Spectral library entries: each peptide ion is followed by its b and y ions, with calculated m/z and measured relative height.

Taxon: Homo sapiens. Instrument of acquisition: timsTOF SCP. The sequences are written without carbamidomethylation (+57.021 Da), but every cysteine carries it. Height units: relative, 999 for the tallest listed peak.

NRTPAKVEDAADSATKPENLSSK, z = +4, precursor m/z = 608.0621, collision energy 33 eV
271.151(298) (b2)
321.177(614) (y3)
334.696(509) (b6++)
372.199(545) (b3)
384.230(412) (b7++)
387.703(463) (y7++)
434.261(220) (y4)
448.751(559) (b8++)
451.751(738) (y8++)
502.275(362) (y9++)
506.265(417) (b9++)
540.289(742) (b5)
541.783(454) (b10++)
548.304(390) (y5)
577.302(321) (b11++)
581.309(486) (y11++)
634.815(367) (b12++)
638.823(458) (y12++)
668.384(564) (b6)
674.341(586) (y13++)
677.346(385) (y6)
678.331(770) (b13++)
709.860(330) (y14++)
713.850(261) (b14++)
764.374(330) (b15++)
767.373(422) (y15++)
767.452(481) (b7)
774.399(999) (y7)
828.421(536) (b16++)
831.894(637) (y16++)
881.429(504) (y17++)
896.495(238) (b8)
902.494(289) (y8)
941.469(600) (b18++)
945.476(247) (y18++)
1003.542(82) (y9)
1426.692(358) (b14)

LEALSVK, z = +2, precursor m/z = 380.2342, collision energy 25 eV
243.134(162) (b2)
314.171(325) (b3)
333.213(515) (y3)
446.297(237) (y4)
517.334(982) (y5)
646.377(999) (y6)

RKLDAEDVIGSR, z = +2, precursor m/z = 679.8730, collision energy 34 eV
513.314(712) (b4)
531.325(987) (y5)
646.352(723) (y6)
713.394(723) (b6)
828.421(700) (b7)
846.432(999) (y8)
961.458(907) (y9)
1040.573(964) (b9)

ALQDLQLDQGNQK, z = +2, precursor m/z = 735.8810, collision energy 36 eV
275.171(434) (y2)
313.187(409) (b3)
389.214(249) (y3)
428.214(551) (b4)
446.236(999) (y4)
541.298(569) (b5)
574.294(633) (y5)
669.357(533) (b6)
689.321(491) (y6)
782.441(128) (b7)
802.405(526) (y7)
897.468(171) (b8)
930.464(480) (y8)
1043.548(398) (y9)
1158.575(228) (y10)
1286.634(128) (y11)

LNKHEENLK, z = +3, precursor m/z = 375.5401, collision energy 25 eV
260.197(689) (y2)
356.229(441) (b3)
374.240(551) (y3)
385.196(923) (y6++)
449.243(730) (y7++)
489.754(455) (b8++)
493.288(462) (b4)
503.282(255) (y4)
506.265(475) (y8++)
632.325(999) (y5)
751.373(413) (b6)
769.384(413) (y6)
865.416(586) (b7)
897.479(262) (y7)

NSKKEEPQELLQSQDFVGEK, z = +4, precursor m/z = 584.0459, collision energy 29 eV
333.177(563) (y3)
432.245(699) (y4)
579.314(718) (y5)
592.301(736) (b10++)
694.341(663) (y6)
712.873(999) (b12++)

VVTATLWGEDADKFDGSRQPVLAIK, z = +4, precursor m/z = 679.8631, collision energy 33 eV
300.192(999) (b3)
331.234(641) (y3)
444.318(756) (y4)
534.830(614) (y10++)
640.439(439) (y6)
665.878(607) (y12++)
693.849(587) (b13++)
787.438(533) (y14++)
880.471(830) (y16++)
973.503(716) (y18++)
974.974(493) (b18++)
1066.542(601) (y19++)
1068.652(446) (y10)

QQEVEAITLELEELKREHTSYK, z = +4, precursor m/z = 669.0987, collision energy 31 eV
386.167(455) (b3)
397.208(717) (y3)
581.322(999) (y9++)
614.278(641) (b5)
635.315(400) (y5)
685.315(427) (b6)
710.365(710) (y11++)
766.907(765) (y12++)
798.399(400) (b7)
831.428(730) (y13++)
899.447(579) (b8)
938.494(655) (y15++)

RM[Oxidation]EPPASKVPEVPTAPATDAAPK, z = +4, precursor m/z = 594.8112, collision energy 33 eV
244.166(335) (y2)
315.203(299) (y3)
385.706(411) (y8++)
386.240(469) (y4)
433.186(224) (b3)
506.766(285) (b9++)
520.275(289) (y11++)
530.239(206) (b4)
555.292(245) (b10++)
602.314(224) (y6)
619.814(548) (b11++)
627.292(292) (b5)
634.330(72) (y13++)
669.348(451) (b12++)
673.352(422) (y7)
698.329(198) (b6)
770.404(999) (y8)
785.361(151) (b7)
796.438(206) (y16++)
803.917(260) (b15++)
942.489(252) (y10)
1012.524(159) (b9)
1039.542(195) (y11)